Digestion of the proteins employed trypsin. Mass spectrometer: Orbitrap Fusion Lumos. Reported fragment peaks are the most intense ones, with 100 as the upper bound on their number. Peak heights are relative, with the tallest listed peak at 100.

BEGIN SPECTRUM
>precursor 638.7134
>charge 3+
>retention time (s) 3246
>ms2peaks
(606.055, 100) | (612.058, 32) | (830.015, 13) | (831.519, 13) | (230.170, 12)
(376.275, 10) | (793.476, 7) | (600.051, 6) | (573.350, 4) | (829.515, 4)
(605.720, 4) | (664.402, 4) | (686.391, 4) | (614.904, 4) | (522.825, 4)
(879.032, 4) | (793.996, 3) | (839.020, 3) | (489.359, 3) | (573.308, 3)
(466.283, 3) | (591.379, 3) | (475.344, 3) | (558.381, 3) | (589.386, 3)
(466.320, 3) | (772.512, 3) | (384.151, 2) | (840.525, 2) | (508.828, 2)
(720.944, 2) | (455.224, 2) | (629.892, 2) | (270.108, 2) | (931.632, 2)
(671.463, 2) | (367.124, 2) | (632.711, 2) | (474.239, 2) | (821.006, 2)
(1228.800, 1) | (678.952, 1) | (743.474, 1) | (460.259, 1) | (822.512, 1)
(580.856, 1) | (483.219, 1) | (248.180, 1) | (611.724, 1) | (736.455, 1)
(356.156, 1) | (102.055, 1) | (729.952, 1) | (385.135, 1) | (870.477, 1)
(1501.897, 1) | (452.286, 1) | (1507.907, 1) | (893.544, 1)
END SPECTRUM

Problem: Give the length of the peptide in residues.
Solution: 10 residues in total.

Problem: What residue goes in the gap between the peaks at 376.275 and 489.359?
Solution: Gap 113.084: leucine or isoleucine (L/I), residue mass 113.084.

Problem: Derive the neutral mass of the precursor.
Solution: 1913.118 Da = 3 × (m/z − 1.00728).

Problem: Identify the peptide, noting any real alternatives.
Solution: (tmt)-TENK(tmt)ITLS(ph)IK(tmt), 99%

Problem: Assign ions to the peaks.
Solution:
imm. E	102.055
cleaved tag	230.170
y1	376.275
b2	460.259
b4++	466.283
y2	489.359
b5++	522.825
y3-H3PO4	558.381
b6++	573.350
parent-H3PO4+++	606.055
b7++	629.892
parent-H2O+++	632.711
b8-H3PO4++	664.402
y4-H3PO4	671.463
y8-H3PO4++	678.952
b9-H3PO4++	720.944
y9-H3PO4++	743.474
y5-H3PO4	772.512
Likely also present: (tmt)-DEVIPSLPTK(tmt)K(tmt) [z=3] - b2 474.239, b3 573.308, b4 686.391, b6 870.477, y4 931.632, y7 1228.800